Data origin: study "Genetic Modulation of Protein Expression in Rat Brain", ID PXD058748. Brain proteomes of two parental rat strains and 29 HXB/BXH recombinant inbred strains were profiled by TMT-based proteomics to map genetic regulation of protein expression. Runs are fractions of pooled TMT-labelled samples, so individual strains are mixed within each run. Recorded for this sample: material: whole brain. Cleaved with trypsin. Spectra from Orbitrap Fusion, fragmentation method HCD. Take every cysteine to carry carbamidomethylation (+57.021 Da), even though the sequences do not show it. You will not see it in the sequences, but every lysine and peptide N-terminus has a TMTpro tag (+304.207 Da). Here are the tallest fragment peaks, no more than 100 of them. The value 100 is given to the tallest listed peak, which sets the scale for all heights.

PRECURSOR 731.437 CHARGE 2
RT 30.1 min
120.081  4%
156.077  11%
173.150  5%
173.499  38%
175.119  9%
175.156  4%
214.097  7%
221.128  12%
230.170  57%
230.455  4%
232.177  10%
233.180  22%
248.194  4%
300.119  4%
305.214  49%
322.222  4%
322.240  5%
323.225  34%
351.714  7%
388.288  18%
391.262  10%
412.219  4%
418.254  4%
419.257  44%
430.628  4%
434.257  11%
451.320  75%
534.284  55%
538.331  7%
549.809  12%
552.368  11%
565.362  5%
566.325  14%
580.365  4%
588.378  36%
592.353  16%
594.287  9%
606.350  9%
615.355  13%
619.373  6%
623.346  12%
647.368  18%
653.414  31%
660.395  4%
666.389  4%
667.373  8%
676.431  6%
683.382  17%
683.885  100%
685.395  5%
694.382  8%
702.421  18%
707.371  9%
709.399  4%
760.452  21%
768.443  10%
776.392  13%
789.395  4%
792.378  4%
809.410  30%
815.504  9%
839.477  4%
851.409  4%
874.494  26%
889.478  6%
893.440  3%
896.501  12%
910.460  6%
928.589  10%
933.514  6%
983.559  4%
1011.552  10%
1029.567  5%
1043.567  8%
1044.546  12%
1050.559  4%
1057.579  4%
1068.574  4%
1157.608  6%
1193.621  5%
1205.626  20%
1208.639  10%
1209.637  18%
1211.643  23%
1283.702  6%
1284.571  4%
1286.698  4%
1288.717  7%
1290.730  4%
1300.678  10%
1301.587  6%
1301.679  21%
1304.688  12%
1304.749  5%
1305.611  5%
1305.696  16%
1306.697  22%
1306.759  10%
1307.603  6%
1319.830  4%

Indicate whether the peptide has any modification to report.
Nope.

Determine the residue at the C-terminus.
Lysine [K].

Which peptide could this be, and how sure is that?
- NDILNHK | 0.95

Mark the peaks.
451.320 → y1
534.284 → b2
305.214 → tag ion
419.257 → b1
588.378 → y2
874.494 → b5
760.452 → b4
647.368 → b3
702.421 → y3
1011.552 → b6
928.589 → y5
391.262 → a1
815.504 → y4
619.373 → a3
685.395 → y3-NH3
983.559 → a6
Probably co-isolated: NFGADTTK (2+), giving y2 552.368, b2 566.325, b3 623.346, y3 653.414, b4 694.382, y4 768.443, b5 809.410, y5 839.477, y6 896.501, b6 910.460, y7 1043.567